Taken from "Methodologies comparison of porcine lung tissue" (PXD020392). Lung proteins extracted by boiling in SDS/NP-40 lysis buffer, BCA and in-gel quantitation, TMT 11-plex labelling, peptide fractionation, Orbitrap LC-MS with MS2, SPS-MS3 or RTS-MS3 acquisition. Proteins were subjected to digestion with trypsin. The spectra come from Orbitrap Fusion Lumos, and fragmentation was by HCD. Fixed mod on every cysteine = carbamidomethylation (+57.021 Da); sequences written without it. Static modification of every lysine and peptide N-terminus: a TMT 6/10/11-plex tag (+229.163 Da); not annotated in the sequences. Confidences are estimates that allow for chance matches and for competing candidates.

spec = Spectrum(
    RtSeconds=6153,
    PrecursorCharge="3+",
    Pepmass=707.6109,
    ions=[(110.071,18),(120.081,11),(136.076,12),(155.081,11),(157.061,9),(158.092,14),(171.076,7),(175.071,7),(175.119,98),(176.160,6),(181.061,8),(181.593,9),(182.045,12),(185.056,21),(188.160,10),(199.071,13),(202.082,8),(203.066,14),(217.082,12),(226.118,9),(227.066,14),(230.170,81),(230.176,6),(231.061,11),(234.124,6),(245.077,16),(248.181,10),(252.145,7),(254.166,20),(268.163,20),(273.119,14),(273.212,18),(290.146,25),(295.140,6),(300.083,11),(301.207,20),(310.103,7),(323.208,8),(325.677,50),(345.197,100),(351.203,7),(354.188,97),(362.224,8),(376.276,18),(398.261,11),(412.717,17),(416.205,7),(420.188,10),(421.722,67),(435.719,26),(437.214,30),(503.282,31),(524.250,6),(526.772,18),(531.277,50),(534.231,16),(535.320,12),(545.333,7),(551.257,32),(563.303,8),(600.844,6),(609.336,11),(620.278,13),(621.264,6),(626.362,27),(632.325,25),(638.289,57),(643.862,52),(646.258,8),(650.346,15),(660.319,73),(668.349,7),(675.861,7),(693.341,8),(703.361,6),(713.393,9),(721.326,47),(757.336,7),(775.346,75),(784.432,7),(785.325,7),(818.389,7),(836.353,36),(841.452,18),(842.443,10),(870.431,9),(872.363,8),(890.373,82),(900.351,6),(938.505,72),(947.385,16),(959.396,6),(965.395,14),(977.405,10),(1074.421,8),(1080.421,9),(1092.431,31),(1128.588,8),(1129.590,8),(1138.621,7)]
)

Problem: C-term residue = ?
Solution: Arginine, R.

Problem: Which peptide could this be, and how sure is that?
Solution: {"DWEDDSDEDM(+15.99)SNFDR": "99%"}

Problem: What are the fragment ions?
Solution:
120.081: Imm-F
158.092: y1-NH3
175.071: DS-CO internal
175.119: y1
185.056: DS-H2O internal
202.082: SN internal
203.066: DS internal
217.082: ED-CO internal
227.066: ED-H2O internal
230.170: tag ion
231.061: DD internal
245.077: ED internal
273.119: y2-NH3
290.146: y2
345.197: b1
420.188: y3-NH3
437.214: y3
503.282: a2
531.277: b2
534.231: y4-NH3
551.257: y4
620.278: y5-H2O
621.264: y5-NH3
632.325: a3
638.289: y5
660.319: b3
721.326: y6-CH4SO
757.336: b4-H2O
775.346: b4
785.325: y6
836.353: y7-CH4SO
872.363: b5-H2O
890.373: b5
900.351: y7
959.396: b6-H2O
965.395: y8-CH4SO
977.405: b6
1074.421: b7-H2O
1080.421: y9-CH4SO
1092.431: b7

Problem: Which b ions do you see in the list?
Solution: b1, b2, b3, b4, b5, b6 and b7.

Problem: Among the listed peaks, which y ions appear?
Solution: y1, y2, y3, y4, y5, y6 and y7.

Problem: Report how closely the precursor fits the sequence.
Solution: Theoretical m/z = 707.6111, thus error = -0.3 ppm.

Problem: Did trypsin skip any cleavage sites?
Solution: Zero.